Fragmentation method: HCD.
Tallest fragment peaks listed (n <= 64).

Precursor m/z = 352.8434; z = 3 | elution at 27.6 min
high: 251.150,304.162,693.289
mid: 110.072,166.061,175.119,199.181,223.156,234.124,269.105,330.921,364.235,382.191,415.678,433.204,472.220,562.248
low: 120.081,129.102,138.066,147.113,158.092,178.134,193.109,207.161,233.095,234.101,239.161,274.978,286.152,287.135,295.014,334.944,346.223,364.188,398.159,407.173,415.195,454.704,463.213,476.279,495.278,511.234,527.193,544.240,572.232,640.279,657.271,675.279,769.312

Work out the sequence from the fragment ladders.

The uncharged mass of the precursor at m/z 352.8434 (3+) is 1055.508 Da.

For the y series, read from the C-terminus and start from water plus a proton (19.018):
y1 175.119: +156.101 = R
y2 304.162: +129.043 = E
y3 433.204: +129.042 = E
y4 562.248: +129.044 = E
y5 693.289: +131.041 = M
Last y ion to whole peptide (MH+): 363.23 = an unassigned stretch

Reading the b ions from the N-terminus, with a proton (1.007) as the start:
b(n) 364.235: +363.228 = an unassigned stretch
b(n) 495.278: +131.043 = M

Putting the steps together: <gap 363.228>MEEER. This is not a full sequence.

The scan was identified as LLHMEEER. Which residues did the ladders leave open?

LLH accounts for the 363.228 gap (calc. 363.227).
Whole peptide: calculated 1055.507 Da, measured 1055.508.

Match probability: 99%
Assigned peaks: H immonium 110.072 | y1-NH3 158.092 | y1 175.119 | a2 199.181 | LH-CO internal 223.156 | LH internal 251.150 | HM internal 269.105 | y2-H2O 286.152 | y2-NH3 287.135 | y2 304.162 | b3-H2O 346.223 | b3 364.235 | LHM internal 382.191 | y3-H2O 415.195 | y6^2 415.678 | y3 433.204 | y7-H2O^2 463.213 | y7^2 472.220 | b4 495.278 | LHME internal 511.234 | HMEE internal 527.193 | y4-H2O 544.240 | y4 562.248 | y5-H2O 675.279 | y5 693.289